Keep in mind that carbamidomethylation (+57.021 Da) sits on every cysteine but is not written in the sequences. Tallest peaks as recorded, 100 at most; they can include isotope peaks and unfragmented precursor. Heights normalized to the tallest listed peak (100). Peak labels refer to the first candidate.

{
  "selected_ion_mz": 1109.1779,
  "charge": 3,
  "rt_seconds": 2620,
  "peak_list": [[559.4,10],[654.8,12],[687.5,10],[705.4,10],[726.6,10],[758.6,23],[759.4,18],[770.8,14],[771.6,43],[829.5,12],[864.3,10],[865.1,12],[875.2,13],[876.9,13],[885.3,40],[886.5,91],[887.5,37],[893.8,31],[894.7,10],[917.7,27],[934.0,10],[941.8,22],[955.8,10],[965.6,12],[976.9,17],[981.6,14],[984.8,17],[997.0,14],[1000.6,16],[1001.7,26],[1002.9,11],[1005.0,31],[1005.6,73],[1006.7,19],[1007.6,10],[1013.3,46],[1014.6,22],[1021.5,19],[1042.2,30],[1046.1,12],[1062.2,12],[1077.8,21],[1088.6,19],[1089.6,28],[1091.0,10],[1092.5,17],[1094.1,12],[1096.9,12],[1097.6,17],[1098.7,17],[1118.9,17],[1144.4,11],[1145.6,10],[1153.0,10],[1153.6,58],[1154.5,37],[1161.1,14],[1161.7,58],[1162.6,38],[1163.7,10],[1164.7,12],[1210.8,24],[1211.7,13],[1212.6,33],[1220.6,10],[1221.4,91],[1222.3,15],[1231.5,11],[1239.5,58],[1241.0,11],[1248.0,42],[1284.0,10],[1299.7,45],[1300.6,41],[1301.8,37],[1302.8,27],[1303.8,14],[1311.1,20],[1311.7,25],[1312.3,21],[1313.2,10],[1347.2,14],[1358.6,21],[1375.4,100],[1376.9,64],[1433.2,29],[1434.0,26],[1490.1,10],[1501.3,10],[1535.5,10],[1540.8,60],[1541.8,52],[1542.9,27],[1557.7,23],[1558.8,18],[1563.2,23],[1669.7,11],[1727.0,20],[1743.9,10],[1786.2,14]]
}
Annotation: none made
Proposed sequence: not identified
Neutral mass: 3324.512 Da

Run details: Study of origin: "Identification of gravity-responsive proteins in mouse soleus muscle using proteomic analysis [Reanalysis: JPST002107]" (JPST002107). Species sampled: Mus musculus. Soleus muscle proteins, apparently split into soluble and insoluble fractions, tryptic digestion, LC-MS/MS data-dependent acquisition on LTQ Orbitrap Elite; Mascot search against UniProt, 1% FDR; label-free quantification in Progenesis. Protease for the digest: trypsin. Mass spectrometer LTQ Orbitrap Elite, fragmentation CID. The fragment scans are low resolution (about ±0.5 m/z).